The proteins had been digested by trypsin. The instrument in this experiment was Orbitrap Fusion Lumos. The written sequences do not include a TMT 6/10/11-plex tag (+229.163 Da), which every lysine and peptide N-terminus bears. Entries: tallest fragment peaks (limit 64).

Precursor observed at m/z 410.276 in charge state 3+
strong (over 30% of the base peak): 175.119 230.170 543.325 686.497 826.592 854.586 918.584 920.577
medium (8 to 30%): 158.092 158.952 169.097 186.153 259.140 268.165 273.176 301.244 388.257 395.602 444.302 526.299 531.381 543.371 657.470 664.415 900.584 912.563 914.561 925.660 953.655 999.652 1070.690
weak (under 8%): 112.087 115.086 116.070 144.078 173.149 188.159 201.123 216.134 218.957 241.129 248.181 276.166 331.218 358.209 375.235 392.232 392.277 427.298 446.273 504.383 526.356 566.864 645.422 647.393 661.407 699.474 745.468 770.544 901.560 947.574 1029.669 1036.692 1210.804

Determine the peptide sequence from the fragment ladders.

The neutral mass is 1227.806 Da for the 3+ precursor at m/z 410.276.

y series, read from the C-terminus, beginning at water plus a proton (19.018):
y1 175.119: +156.101 = R
y2 276.166: +101.047 = T
y3 375.235: +99.069 = V
y4 446.273: +71.038 = A
y5 543.325: +97.052 = P
y6 900.584: +357.259 = K(+229.16)
From the last y ion to the whole peptide (MH+): 328.23 = V with the terminal +229.16

Take a proton (1.007) as the start and read the b series from the N-terminus:
b2 686.497: +685.490 = a mass that would fit K(+229.16) + V, after taking off the terminal +229.16
b4 854.586: +168.089 = a mass that would fit A + P
b5 953.655: +99.069 = V
Delta (MH+ - H2O - last b): 257.15 = a mass that would fit R + T

The matched peptide reads VKPAVTR and has a calculated mass of 1227.807 Da.

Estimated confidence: almost certain, 99%
Assignments: 112.087 -> imm R-NH3 | 158.092 -> y1-NH3 | 175.119 -> y1 | 230.170 -> intact tag | 259.140 -> y2-NH3 | 268.165 -> internal PAV | 276.166 -> y2 | 301.244 -> a1 | 358.209 -> y3-NH3 | 375.235 -> y3 | 392.277 -> b3++ | 446.273 -> y4 | 526.299 -> y5-NH3 | 526.356 -> internal KPA | 543.325 -> y5 | 686.497 -> b2 | 826.592 -> a4 | 854.586 -> b4 | 900.584 -> y6 | 925.660 -> a5 | 953.655 -> b5 | 1036.692 -> b6-H2O